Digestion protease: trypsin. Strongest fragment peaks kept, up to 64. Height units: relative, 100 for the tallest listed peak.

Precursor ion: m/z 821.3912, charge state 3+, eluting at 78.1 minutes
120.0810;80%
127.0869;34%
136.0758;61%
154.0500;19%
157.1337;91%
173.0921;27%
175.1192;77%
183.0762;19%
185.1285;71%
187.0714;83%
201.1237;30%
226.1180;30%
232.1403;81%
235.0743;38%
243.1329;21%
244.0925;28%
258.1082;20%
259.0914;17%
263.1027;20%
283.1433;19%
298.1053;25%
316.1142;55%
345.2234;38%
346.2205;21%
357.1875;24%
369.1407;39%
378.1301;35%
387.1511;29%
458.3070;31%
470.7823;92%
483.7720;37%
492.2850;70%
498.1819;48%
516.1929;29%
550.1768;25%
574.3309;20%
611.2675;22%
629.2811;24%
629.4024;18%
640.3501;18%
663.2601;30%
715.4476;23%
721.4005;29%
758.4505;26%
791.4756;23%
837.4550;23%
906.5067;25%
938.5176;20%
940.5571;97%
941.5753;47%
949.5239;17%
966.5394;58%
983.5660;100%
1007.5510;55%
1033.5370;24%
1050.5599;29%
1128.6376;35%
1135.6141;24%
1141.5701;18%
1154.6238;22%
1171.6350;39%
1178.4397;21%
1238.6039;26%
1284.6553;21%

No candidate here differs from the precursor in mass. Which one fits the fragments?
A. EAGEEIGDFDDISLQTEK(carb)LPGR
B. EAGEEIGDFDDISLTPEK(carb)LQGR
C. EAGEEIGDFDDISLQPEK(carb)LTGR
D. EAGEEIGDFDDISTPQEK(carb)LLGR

D, namely EAGEEIGDFDDISTPQEK(carb)LLGR. b and y ions matched to peaks: 8 for A, 8 for B, 8 for C and 14 for D.

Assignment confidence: probable, 90%
Annotated peaks: immonium F at 120.0810 | a2 at 173.0921 | y1 at 175.1192 | b2-H2O at 183.0762 | y2 at 232.1403 | b3 at 258.1082 | int. GEE-H2O at 298.1053 | int. GEE at 316.1142 | y3 at 345.2234 | b4-H2O at 369.1407 | int. DFD at 378.1301 | b4 at 387.1511 | y4 at 458.3070 | y8-NH3++ at 483.7720 | y8++ at 492.2850 | b5-H2O at 498.1819 | b5 at 516.1929 | b6-H2O at 611.2675 | b6 at 629.2811 | y5 at 629.4024 | y6 at 758.4505 | y8-NH3 at 966.5394 | y8 at 983.5660 | y10-NH3 at 1154.6238 | y10 at 1171.6350 | b11 at 1178.4397